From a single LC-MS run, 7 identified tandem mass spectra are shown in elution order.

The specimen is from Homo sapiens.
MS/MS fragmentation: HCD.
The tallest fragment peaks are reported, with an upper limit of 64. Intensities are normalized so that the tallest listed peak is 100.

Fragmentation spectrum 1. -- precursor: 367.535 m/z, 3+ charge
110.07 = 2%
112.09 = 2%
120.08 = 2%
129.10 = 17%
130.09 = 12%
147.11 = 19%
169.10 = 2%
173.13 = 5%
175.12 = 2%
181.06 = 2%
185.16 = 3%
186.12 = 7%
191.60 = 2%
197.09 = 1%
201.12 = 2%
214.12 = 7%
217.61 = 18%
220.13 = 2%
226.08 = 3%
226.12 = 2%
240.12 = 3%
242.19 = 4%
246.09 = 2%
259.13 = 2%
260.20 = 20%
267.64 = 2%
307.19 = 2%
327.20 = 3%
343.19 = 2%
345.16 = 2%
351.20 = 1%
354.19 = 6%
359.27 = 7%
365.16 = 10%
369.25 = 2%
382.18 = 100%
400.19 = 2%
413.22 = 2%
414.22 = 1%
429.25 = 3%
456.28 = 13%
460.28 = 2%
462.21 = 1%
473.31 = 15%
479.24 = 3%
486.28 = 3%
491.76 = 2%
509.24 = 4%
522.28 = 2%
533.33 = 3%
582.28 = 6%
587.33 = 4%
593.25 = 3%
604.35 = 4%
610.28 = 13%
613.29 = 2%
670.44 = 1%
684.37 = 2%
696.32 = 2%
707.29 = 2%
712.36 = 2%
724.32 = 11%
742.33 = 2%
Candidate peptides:
#1 ENRPMNVLK - confident
Molecular formula: C46H81N15O14S
Share of listed intensity explained: 72%
Protein match: Carboxypeptidase A2 (CPA2, P48052)
Protein positions: 154-162
Precursor neutral mass: 1099.583 Da
Stretches of unproven order: none
Peak identities:
110.07 = 2% <?>
112.09 = 2% <imm(R-17)>
120.08 = 2% <?>
129.10 = 17% <y1-18>
130.09 = 12% <y1-17>
147.11 = 19% <y1>
169.10 = 2% <?>
173.13 = 5% <?>
175.12 = 2% <?>
181.06 = 2% <?>
185.16 = 3% <?>
186.12 = 7% <int(NV-28)>
191.60 = 2% <b3-18^2>
197.09 = 1% <?>
201.12 = 2% <?>
214.12 = 7% <int(NV)>
217.61 = 18% <?>
220.13 = 2% <?>
226.08 = 3% <b2-18>
226.12 = 2% <?>
240.12 = 3% <b4-18^2>
242.19 = 4% <y2-18>
246.09 = 2% <int(MN)>
259.13 = 2% <?>
260.20 = 20% <y2>
267.64 = 2% <?>
307.19 = 2% <?>
327.20 = 3% <int(NVL)>
343.19 = 2% <?>
345.16 = 2% <int(MNV)>
351.20 = 1% <y6^2>
354.19 = 6% <?>
359.27 = 7% <y3>
365.16 = 10% <?>
369.25 = 2% <?>
382.18 = 100% <b3-18>
400.19 = 2% <b3>
413.22 = 2% <?>
414.22 = 1% <?>
429.25 = 3% <y7^2>
456.28 = 13% <y4-17>
460.28 = 2% <?>
462.21 = 1% <?>
473.31 = 15% <y4>
479.24 = 3% <b4-18>
486.28 = 3% <y8^2>
491.76 = 2% <?>
509.24 = 4% <?>
522.28 = 2% <?>
533.33 = 3% <?>
582.28 = 6% <?>
587.33 = 4% <?>
593.25 = 3% <?>
604.35 = 4% <y5>
610.28 = 13% <b5-18>
613.29 = 2% <?>
670.44 = 1% <?>
684.37 = 2% <y6-17>
696.32 = 2% <?>
707.29 = 2% <?>
712.36 = 2% <?>
724.32 = 11% <b6-18>
742.33 = 2% <b6>

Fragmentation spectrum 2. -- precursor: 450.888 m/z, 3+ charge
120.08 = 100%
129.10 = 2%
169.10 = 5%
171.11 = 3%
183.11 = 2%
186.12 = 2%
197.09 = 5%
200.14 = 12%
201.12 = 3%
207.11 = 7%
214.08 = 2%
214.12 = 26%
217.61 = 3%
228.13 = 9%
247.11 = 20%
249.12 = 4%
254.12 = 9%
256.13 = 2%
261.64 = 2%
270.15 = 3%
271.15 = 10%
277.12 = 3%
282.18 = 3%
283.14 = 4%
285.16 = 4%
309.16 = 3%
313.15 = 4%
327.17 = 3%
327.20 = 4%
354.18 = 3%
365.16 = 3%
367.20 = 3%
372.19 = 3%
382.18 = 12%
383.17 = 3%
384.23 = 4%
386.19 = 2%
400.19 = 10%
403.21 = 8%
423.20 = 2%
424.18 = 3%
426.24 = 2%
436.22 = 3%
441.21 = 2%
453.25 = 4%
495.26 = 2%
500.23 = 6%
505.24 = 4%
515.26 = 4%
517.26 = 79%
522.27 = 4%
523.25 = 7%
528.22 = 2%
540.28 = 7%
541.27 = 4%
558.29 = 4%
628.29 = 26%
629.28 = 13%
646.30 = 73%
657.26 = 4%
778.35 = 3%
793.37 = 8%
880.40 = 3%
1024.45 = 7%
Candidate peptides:
#1 VNIGSSFENRPM - confident
Molecular formula: C57H91N17O19S
Share of listed intensity explained: 78%
Protein match: Carboxypeptidase A2 (CPA2, P48052)
Protein positions: 147-158
Precursor neutral mass: 1349.642 Da
Stretches of unproven order: V1-N2, P11-M12
Peak identities:
120.08 = 100% <imm(F)>
129.10 = 2% <?>
169.10 = 5% <?>
171.11 = 3% <int(IG)>
183.11 = 2% <?>
186.12 = 2% <a2>
197.09 = 5% <b2-17>
200.14 = 12% <int(NI-28)>
201.12 = 3% <?>
207.11 = 7% <?>
214.08 = 2% <?>
214.12 = 26% <b2>
217.61 = 3% <?>
228.13 = 9% <int(NI)>
247.11 = 20% <y2>
249.12 = 4% <int(FE-28)>
254.12 = 9% <?>
256.13 = 2% <?>
261.64 = 2% <?>
270.15 = 3% <?>
271.15 = 10% <int(NR)>
277.12 = 3% <int(FE)>
282.18 = 3% <?>
283.14 = 4% <?>
285.16 = 4% <int(NIG)>
309.16 = 3% <?>
313.15 = 4% <?>
327.17 = 3% <?>
327.20 = 4% <b3>
354.18 = 3% <?>
365.16 = 3% <?>
367.20 = 3% <b4-17>
372.19 = 3% <?>
382.18 = 12% <int(ENR-18)>
383.17 = 3% <?>
384.23 = 4% <b4>
386.19 = 2% <y3-17>
400.19 = 10% <int(ENR)>
403.21 = 8% <y3>
423.20 = 2% <?>
424.18 = 3% <?>
426.24 = 2% <?>
436.22 = 3% <?>
441.21 = 2% <?>
453.25 = 4% <b5-18>
495.26 = 2% <?>
500.23 = 6% <y4-17>
505.24 = 4% <?>
515.26 = 4% <?>
517.26 = 79% <y4>
522.27 = 4% <?>
523.25 = 7% <?>
528.22 = 2% <?>
540.28 = 7% <b6-18>
541.27 = 4% <?>
558.29 = 4% <b6>
628.29 = 26% <y5-18>
629.28 = 13% <?>
646.30 = 73% <y5>
657.26 = 4% <?>
778.35 = 3% <?>
793.37 = 8% <y6>
880.40 = 3% <y7>
1024.45 = 7% <y9>

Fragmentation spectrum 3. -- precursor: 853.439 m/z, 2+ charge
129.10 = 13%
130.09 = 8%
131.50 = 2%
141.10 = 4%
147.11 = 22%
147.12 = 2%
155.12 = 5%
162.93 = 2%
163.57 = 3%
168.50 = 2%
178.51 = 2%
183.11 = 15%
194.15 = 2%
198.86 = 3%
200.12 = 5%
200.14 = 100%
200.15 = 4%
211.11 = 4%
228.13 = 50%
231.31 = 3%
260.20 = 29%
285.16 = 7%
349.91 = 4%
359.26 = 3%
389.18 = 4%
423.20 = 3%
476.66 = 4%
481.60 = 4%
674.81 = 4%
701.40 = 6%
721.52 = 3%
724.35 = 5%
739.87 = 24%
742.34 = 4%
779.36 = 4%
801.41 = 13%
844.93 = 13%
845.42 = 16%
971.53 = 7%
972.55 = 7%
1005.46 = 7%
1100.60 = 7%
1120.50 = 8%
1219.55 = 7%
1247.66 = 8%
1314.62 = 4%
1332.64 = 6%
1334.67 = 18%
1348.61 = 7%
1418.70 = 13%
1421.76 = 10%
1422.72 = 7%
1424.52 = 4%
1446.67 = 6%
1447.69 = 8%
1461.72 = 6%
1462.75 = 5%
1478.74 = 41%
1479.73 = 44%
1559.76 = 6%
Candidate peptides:
#1 NIGSSFENRPMNVLK - confident
Molecular formula: C73H120N22O23S
Share of listed intensity explained: 64%
Protein match: Carboxypeptidase A2 (CPA2, P48052)
Protein positions: 148-162
Precursor neutral mass: 1704.863 Da
Stretches of unproven order: N1-I2, N8-R9, P10-N12
Peak identities:
129.10 = 13% <y1-18>
130.09 = 8% <y1-17>
131.50 = 2% <?>
141.10 = 4% <?>
147.11 = 22% <y1>
147.12 = 2% <?>
155.12 = 5% <?>
162.93 = 2% <?>
163.57 = 3% <?>
168.50 = 2% <?>
178.51 = 2% <?>
183.11 = 15% <?>
194.15 = 2% <?>
198.86 = 3% <?>
200.12 = 5% <?>
200.14 = 100% <a2>
200.15 = 4% <?>
211.11 = 4% <b2-17>
228.13 = 50% <b2>
231.31 = 3% <?>
260.20 = 29% <y2>
285.16 = 7% <b3>
349.91 = 4% <?>
359.26 = 3% <y3>
389.18 = 4% <?>
423.20 = 3% <?>
476.66 = 4% <?>
481.60 = 4% <?>
674.81 = 4% <?>
701.40 = 6% <y6>
721.52 = 3% <?>
724.35 = 5% <?>
739.87 = 24% <y13^2>
742.34 = 4% <?>
779.36 = 4% <?>
801.41 = 13% <?>
844.93 = 13% <prec-17^2>
845.42 = 16% <prec-17^2 13C>
971.53 = 7% <y8>
972.55 = 7% <?>
1005.46 = 7% <b9>
1100.60 = 7% <y9>
1120.50 = 8% <?>
1219.55 = 7% <?>
1247.66 = 8% <y10>
1314.62 = 4% <?>
1332.64 = 6% <?>
1334.67 = 18% <y11>
1348.61 = 7% <?>
1418.70 = 13% <?>
1421.76 = 10% <?>
1422.72 = 7% <?>
1424.52 = 4% <?>
1446.67 = 6% <b13>
1447.69 = 8% <b13 13C>
1461.72 = 6% <y13-17>
1462.75 = 5% <?>
1478.74 = 41% <y13>
1479.73 = 44% <?>
1559.76 = 6% <b14>

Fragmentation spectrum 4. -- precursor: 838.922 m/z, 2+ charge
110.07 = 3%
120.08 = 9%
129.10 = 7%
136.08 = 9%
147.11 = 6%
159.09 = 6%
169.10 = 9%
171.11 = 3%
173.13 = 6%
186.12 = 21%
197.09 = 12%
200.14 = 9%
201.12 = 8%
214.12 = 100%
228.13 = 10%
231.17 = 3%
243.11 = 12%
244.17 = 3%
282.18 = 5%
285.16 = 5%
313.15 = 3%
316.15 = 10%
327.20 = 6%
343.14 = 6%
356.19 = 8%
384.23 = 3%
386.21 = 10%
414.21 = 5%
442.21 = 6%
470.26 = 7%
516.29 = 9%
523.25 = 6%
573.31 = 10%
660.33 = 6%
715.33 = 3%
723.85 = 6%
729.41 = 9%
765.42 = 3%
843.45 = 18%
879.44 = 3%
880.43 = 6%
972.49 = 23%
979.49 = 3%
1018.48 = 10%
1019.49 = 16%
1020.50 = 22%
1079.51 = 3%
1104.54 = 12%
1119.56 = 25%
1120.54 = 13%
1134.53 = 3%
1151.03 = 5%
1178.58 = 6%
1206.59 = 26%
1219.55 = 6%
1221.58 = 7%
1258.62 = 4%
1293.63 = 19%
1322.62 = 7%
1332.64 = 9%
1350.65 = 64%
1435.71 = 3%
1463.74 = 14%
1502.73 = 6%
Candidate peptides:
#1 VNIGSSFENRPMNVL - fairly confident
Molecular formula: C72H117N21O23S
Share of listed intensity explained: 62%
Protein match: Carboxypeptidase A2 (CPA2, P48052)
Protein positions: 147-161
Precursor neutral mass: 1675.829 Da
Stretches of unproven order: V1-N2, P11-M12, V14-L15
Peak identities:
110.07 = 3% <?>
120.08 = 9% <imm(F)>
129.10 = 7% <?>
136.08 = 9% <?>
147.11 = 6% <?>
159.09 = 6% <?>
169.10 = 9% <?>
171.11 = 3% <int(IG)>
173.13 = 6% <?>
186.12 = 21% <a2>
197.09 = 12% <b2-17>
200.14 = 9% <int(NI-28)>
201.12 = 8% <?>
214.12 = 100% <b2>
228.13 = 10% <int(NI)>
231.17 = 3% <y2>
243.11 = 12% <?>
244.17 = 3% <?>
282.18 = 5% <?>
285.16 = 5% <int(NIG)>
313.15 = 3% <?>
316.15 = 10% <?>
327.20 = 6% <b3>
343.14 = 6% <int(PMN)>
356.19 = 8% <?>
384.23 = 3% <b4>
386.21 = 10% <?>
414.21 = 5% <?>
442.21 = 6% <int(PMNV)>
470.26 = 7% <?>
516.29 = 9% <?>
523.25 = 6% <?>
573.31 = 10% <y5>
660.33 = 6% <?>
715.33 = 3% <b13-17^2>
723.85 = 6% <b13^2>
729.41 = 9% <y6>
765.42 = 3% <?>
843.45 = 18% <y7>
879.44 = 3% <?>
880.43 = 6% <?>
972.49 = 23% <y8>
979.49 = 3% <?>
1018.48 = 10% <?>
1019.49 = 16% <?>
1020.50 = 22% <?>
1079.51 = 3% <?>
1104.54 = 12% <b10>
1119.56 = 25% <y9>
1120.54 = 13% <?>
1134.53 = 3% <?>
1151.03 = 5% <?>
1178.58 = 6% <?>
1206.59 = 26% <y10>
1219.55 = 6% <?>
1221.58 = 7% <?>
1258.62 = 4% <?>
1293.63 = 19% <y11>
1322.62 = 7% <?>
1332.64 = 9% <b12>
1350.65 = 64% <y12>
1435.71 = 3% <?>
1463.74 = 14% <y13>
1502.73 = 6% <?>

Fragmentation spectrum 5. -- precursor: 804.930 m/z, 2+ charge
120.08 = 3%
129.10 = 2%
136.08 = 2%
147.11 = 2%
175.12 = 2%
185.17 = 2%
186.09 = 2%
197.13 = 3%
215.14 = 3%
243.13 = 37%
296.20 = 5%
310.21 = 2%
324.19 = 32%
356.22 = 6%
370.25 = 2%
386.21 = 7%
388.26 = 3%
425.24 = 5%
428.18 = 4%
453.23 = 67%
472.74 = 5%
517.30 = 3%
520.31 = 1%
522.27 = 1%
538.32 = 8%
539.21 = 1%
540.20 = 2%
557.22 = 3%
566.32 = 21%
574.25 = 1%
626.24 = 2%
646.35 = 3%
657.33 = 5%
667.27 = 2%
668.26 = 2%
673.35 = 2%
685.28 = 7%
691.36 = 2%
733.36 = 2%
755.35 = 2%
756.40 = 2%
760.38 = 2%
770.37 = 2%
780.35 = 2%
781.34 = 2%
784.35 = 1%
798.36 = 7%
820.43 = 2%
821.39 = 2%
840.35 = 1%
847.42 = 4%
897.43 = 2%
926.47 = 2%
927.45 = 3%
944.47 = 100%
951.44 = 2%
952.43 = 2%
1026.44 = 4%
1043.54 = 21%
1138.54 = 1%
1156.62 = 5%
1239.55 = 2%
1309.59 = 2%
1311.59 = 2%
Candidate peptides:
#1 (pyro)-QVLEIVPSNEEQIK - confident
Molecular formula: C71H117N17O25
Share of listed intensity explained: 82%
Protein match: Carboxypeptidase A2 (CPA2, P48052)
Protein positions: 26-39
Precursor neutral mass: 1607.845 Da
Stretches of unproven order: Q1-L3, Q12-I13
Peak identities:
120.08 = 3% <?>
129.10 = 2% <y1-18>
136.08 = 2% <?>
147.11 = 2% <y1>
175.12 = 2% <?>
185.17 = 2% <?>
186.09 = 2% <?>
197.13 = 3% <int(VP)>
215.14 = 3% <int(LE-28)>
243.13 = 37% <int(LE)>
296.20 = 5% <a3>
310.21 = 2% <int(IVP)>
324.19 = 32% <b3>
356.22 = 6% <int(LEI)>
370.25 = 2% <y3-18>
386.21 = 7% <?>
388.26 = 3% <y3>
425.24 = 5% <a4>
428.18 = 4% <int(PSNE)>
453.23 = 67% <b4>
472.74 = 5% <y8^2>
517.30 = 3% <y4>
520.31 = 1% <?>
522.27 = 1% <y9^2>
538.32 = 8% <a5>
539.21 = 1% <?>
540.20 = 2% <?>
557.22 = 3% <int(PSNEE)>
566.32 = 21% <b5>
574.25 = 1% <?>
626.24 = 2% <?>
646.35 = 3% <y5>
657.33 = 5% <?>
667.27 = 2% <?>
668.26 = 2% <?>
673.35 = 2% <?>
685.28 = 7% <int(PSNEEQ)>
691.36 = 2% <y12-17^2>
733.36 = 2% <?>
755.35 = 2% <?>
756.40 = 2% <?>
760.38 = 2% <y6>
770.37 = 2% <?>
780.35 = 2% <?>
781.34 = 2% <?>
784.35 = 1% <?>
798.36 = 7% <?>
820.43 = 2% <?>
821.39 = 2% <?>
840.35 = 1% <?>
847.42 = 4% <y7>
897.43 = 2% <?>
926.47 = 2% <?>
927.45 = 3% <y8-17>
944.47 = 100% <y8>
951.44 = 2% <?>
952.43 = 2% <?>
1026.44 = 4% <?>
1043.54 = 21% <y9>
1138.54 = 1% <?>
1156.62 = 5% <y10>
1239.55 = 2% <?>
1309.59 = 2% <?>
1311.59 = 2% <?>

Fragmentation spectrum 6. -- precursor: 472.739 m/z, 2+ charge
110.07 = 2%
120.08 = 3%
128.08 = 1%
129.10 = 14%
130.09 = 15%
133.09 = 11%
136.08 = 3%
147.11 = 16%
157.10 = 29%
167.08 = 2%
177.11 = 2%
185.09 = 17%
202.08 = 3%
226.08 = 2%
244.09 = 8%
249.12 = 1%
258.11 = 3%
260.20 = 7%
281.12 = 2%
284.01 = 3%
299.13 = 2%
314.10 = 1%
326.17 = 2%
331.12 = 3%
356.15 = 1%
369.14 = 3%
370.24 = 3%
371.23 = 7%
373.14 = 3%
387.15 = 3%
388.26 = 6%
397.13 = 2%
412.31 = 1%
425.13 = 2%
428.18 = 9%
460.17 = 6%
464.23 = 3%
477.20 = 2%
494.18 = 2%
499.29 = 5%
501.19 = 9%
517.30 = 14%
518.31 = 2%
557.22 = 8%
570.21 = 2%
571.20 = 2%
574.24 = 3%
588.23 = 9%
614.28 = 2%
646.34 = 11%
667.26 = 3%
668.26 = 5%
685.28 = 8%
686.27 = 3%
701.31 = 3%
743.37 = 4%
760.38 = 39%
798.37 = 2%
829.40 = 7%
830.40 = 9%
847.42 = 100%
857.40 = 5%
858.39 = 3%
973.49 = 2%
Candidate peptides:
#1 PSNEEQIK - confident
Molecular formula: C39H65N11O16
Share of listed intensity explained: 83%
Protein match: Carboxypeptidase A2 (CPA2, P48052)
Protein positions: 32-39
Precursor neutral mass: 943.463 Da
Stretches of unproven order: none
Peak identities:
110.07 = 2% <?>
120.08 = 3% <?>
128.08 = 1% <?>
129.10 = 14% <y1-18>
130.09 = 15% <y1-17>
133.09 = 11% <?>
136.08 = 3% <?>
147.11 = 16% <y1>
157.10 = 29% <a2>
167.08 = 2% <b2-18>
177.11 = 2% <?>
185.09 = 17% <b2>
202.08 = 3% <int(SN)>
226.08 = 2% <int(NE-18)>
244.09 = 8% <int(NE)>
249.12 = 1% <?>
258.11 = 3% <int(EQ)>
260.20 = 7% <y2>
281.12 = 2% <b3-18>
284.01 = 3% <?>
299.13 = 2% <b3>
314.10 = 1% <?>
326.17 = 2% <?>
331.12 = 3% <int(SNE)>
356.15 = 1% <?>
369.14 = 3% <int(EEQ-18)>
370.24 = 3% <y3-18>
371.23 = 7% <y3-17>
373.14 = 3% <int(NEE)>
387.15 = 3% <int(EEQ)>
388.26 = 6% <y3>
397.13 = 2% <?>
412.31 = 1% <?>
425.13 = 2% <?>
428.18 = 9% <b4>
460.17 = 6% <int(SNEE)>
464.23 = 3% <prec-17^2>
477.20 = 2% <?>
494.18 = 2% <?>
499.29 = 5% <y4-18>
501.19 = 9% <int(NEEQ)>
517.30 = 14% <y4>
518.31 = 2% <?>
557.22 = 8% <b5>
570.21 = 2% <?>
571.20 = 2% <?>
574.24 = 3% <?>
588.23 = 9% <?>
614.28 = 2% <?>
646.34 = 11% <y5>
667.26 = 3% <b6-18>
668.26 = 5% <b6-17>
685.28 = 8% <b6>
686.27 = 3% <?>
701.31 = 3% <?>
743.37 = 4% <?>
760.38 = 39% <y6>
798.37 = 2% <b7>
829.40 = 7% <y7-18>
830.40 = 9% <y7-17>
847.42 = 100% <y7>
857.40 = 5% <?>
858.39 = 3% <?>
973.49 = 2% <?>

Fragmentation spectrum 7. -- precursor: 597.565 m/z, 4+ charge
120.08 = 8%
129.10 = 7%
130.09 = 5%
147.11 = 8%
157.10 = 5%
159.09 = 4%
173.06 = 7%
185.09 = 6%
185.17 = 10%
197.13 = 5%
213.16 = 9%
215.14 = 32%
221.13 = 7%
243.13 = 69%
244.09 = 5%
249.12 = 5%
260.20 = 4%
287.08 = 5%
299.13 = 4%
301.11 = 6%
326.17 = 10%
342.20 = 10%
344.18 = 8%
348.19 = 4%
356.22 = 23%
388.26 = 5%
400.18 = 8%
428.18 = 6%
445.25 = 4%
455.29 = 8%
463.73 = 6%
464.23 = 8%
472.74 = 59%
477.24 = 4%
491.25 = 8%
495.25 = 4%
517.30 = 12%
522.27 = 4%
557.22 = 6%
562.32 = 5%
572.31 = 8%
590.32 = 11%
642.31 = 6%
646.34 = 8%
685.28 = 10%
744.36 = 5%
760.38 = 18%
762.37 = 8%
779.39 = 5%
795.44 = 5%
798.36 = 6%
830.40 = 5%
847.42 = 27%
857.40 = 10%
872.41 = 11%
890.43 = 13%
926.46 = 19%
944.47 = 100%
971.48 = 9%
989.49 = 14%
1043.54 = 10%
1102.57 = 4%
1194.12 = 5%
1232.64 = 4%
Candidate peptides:
#1 LETFVGDQVLEIVPSNEEQIK - confident
Molecular formula: C106H171N25O37
Share of listed intensity explained: 93%
Protein match: Carboxypeptidase A2 (CPA2, P48052)
Protein positions: 19-39
Precursor neutral mass: 2386.231 Da
Stretches of unproven order: L1-E2, G6-D7, E11-I12
Peak identities:
120.08 = 8% <imm(F)>
129.10 = 7% <y1-18>
130.09 = 5% <y1-17>
147.11 = 8% <y1>
157.10 = 5% <int(VG)>
159.09 = 4% <?>
173.06 = 7% <int(GD)>
185.09 = 6% <int(PS)>
185.17 = 10% <int(VL-28)>
197.13 = 5% <int(VP)>
213.16 = 9% <int(VL)>
215.14 = 32% <a2>
221.13 = 7% <int(TF-28)>
243.13 = 69% <b2>
244.09 = 5% <int(DQ)>
249.12 = 5% <int(TF)>
260.20 = 4% <y2>
287.08 = 5% <?>
299.13 = 4% <int(PSN)>
301.11 = 6% <int(GDQ)>
326.17 = 10% <b3-18>
342.20 = 10% <int(VLE)>
344.18 = 8% <b3>
348.19 = 4% <int(TFV)>
356.22 = 23% <int(LEI)>
388.26 = 5% <y3>
400.18 = 8% <int(VGDQ)>
428.18 = 6% <int(PSNE)>
445.25 = 4% <?>
455.29 = 8% <int(VLEI)>
463.73 = 6% <y8-18^2>
464.23 = 8% <y8-17^2>
472.74 = 59% <y8^2>
477.24 = 4% <int(ETFV)>
491.25 = 8% <b4>
495.25 = 4% <?>
517.30 = 12% <y4>
522.27 = 4% <y9^2>
557.22 = 6% <int(PSNEE)>
562.32 = 5% <a5>
572.31 = 8% <b5-18>
590.32 = 11% <b5>
642.31 = 6% <?>
646.34 = 8% <y5>
685.28 = 10% <int(PSNEEQ)>
744.36 = 5% <b7-18>
760.38 = 18% <y6>
762.37 = 8% <b7>
779.39 = 5% <?>
795.44 = 5% <?>
798.36 = 6% <?>
830.40 = 5% <y7-17>
847.42 = 27% <y7>
857.40 = 10% <?>
872.41 = 11% <b8-18>
890.43 = 13% <b8>
926.46 = 19% <y8-18>
944.47 = 100% <y8>
971.48 = 9% <b9-18>
989.49 = 14% <b9>
1043.54 = 10% <y9>
1102.57 = 4% <b10>
1194.12 = 5% <prec^2>
1232.64 = 4% <?>